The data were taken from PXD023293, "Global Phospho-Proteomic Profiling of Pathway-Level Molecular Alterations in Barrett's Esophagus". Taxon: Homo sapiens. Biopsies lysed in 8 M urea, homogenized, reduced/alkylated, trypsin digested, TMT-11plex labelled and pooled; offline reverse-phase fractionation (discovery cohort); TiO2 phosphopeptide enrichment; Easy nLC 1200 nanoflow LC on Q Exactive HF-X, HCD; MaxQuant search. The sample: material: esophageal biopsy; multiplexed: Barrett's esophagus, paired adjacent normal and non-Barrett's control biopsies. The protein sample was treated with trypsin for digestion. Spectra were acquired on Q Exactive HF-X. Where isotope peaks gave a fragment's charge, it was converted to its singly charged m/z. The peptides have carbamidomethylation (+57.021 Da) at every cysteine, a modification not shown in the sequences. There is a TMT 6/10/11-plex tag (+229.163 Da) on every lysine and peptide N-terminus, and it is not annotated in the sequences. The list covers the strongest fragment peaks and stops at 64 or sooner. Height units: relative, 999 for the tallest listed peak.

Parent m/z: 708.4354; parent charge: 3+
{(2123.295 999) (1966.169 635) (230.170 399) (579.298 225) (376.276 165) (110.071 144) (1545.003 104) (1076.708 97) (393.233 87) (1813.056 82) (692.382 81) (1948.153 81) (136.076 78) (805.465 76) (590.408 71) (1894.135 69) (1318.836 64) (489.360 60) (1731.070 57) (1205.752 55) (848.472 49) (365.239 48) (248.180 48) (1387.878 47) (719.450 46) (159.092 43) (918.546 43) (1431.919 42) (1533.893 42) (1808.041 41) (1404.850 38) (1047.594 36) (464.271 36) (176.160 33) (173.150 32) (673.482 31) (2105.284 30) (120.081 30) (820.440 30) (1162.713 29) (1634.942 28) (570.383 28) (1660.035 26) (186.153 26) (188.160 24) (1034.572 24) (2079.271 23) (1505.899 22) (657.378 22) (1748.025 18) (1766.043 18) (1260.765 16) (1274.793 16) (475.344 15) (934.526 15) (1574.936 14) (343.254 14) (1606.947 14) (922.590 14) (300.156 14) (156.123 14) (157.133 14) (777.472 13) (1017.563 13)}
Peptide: YADLLLEKETLK
Conf.: 0.99
PTMs: only the fixed ones
Theoretical neutral mass: 2122.2858 Da
Precursor error: -0.7 ppm
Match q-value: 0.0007
From protein: Cell division cycle 5-like protein (CDC5L, Q99459)
Location: 788-799
Observed mass: 2122.284 Da
Labelled peaks: 2123.30 p | 230.17 cleaved tag | 579.30 b3 | 376.28 y1 | 1545.00 y9 | 1076.71 y5 | 393.23 b1 | 692.38 b4 | 136.08 imm. Y | 805.47 b5 | 590.41 y3 | 1318.84 y7 | 489.36 y2 | 1731.07 y11 | 1205.75 y6 | 365.24 a1 | 719.45 y4 | 918.55 b6 | 1431.92 y8 | 1533.89 b9 | 1404.85 b8 | 1047.59 b7 | 464.27 b2 | 1634.94 b10 | 1660.04 y10 | 1505.90 a9 | 1748.03 b11 | 1606.95 a10 | 300.16 int. ADL | 777.47 a5